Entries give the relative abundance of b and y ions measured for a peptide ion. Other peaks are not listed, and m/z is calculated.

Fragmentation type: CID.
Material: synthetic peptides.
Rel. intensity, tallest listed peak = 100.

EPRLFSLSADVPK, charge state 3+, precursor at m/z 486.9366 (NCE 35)
  616.3301(100) [y6]
  616.8535(39) [y11 2+]
  529.2980(37) [y5]
  365.6978(26) [b6 2+]
  458.2609(26) [y4]
  308.6687(21) [y6 2+]
  408.7267(13) [y8 2+]
  244.1656(11) [y2]
  729.4141(11) [y7]
  422.2398(8) [b7 2+]
  465.7558(8) [b8 2+]
  730.3882(8) [b6]
  343.2340(5) [y3]
  816.4462(5) [y8]

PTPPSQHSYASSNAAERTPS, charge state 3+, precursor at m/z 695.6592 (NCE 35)
  943.9350(100) [y18 2+]
  941.9376(28) [b18 2+]
  660.3311(20) [y6]
  589.2940(10) [y5]
  932.4432(10) [y9]
  731.3682(8) [y7]
  677.8047(6) [b13 2+]
  713.3233(6) [b14 2+]
  891.4137(6) [b17 2+]
  895.4086(6) [y17 2+]
  460.2514(5) [y4]
  845.4112(5) [y8]
  739.3369(4) [y14 2+]
  748.8419(4) [b15 2+]
  813.3632(4) [b16 2+]
  533.7513(3) [b10 2+]
  577.2673(3) [b11 2+]
  620.7833(3) [b12 2+]
  990.4639(3) [b19 2+]
  994.4589(3) [y19 2+]
  1019.4752(3) [y10]
  203.1026(2) [y2]
  498.2327(2) [b9 2+]
  608.3038(2) [b6]
  745.3628(2) [b7]
  832.3948(2) [b8]
  846.8823(2) [y16 2+]
  995.4581(2) [b9]
  1090.5123(2) [y11]
  304.1503(1) [y3]
  510.2412(1) [y10 2+]
  627.2914(1) [y12 2+]

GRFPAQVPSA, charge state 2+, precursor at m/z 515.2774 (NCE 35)
  756.4152(100) [b7]
  274.1397(57) [y3]
  470.7536(13) [b9 2+]
  427.2376(9) [b8 2+]
  657.3467(7) [b6]
  373.2082(4) [y4]
  501.2667(3) [y5]
  529.2881(3) [b5]
  669.3566(3) [y7]
  177.0870(2) [y2]
  361.1983(2) [b3]
  378.7112(2) [b7 2+]
  486.7667(2) [y9 2+]
  816.4250(2) [y8]
  458.2510(1) [b4]

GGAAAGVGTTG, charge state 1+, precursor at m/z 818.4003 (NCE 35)
  743.3682(100) [b10]
  484.2514(65) [b7]
  642.3206(41) [b9]
  562.2831(35) [y7]
  491.2460(33) [y6]
  541.2729(19) [b8]
  434.2245(13) [y5]
  633.3203(13) [y8]
  385.1830(9) [b6]

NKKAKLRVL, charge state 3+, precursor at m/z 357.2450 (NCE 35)
  414.2949(100) [y7 2+]
  478.3424(54) [y8 2+]
  500.3555(44) [y4]
  469.8165(24) [b8 2+]
  342.2318(19) [b6 2+]
  285.6897(15) [b5 2+]
  314.7289(12) [y5 2+]
  350.2474(12) [y6 2+]
  387.2714(10) [y3]
  250.6814(8) [y4 2+]
  699.4875(6) [y6]
  628.4504(5) [y5]
  132.1019(3) [y1]
  231.1703(3) [y2]
  243.1452(3) [b2]
  420.2823(3) [b7 2+]
  442.2773(3) [b4]
  371.2401(2) [b3]
  570.3722(1) [b5]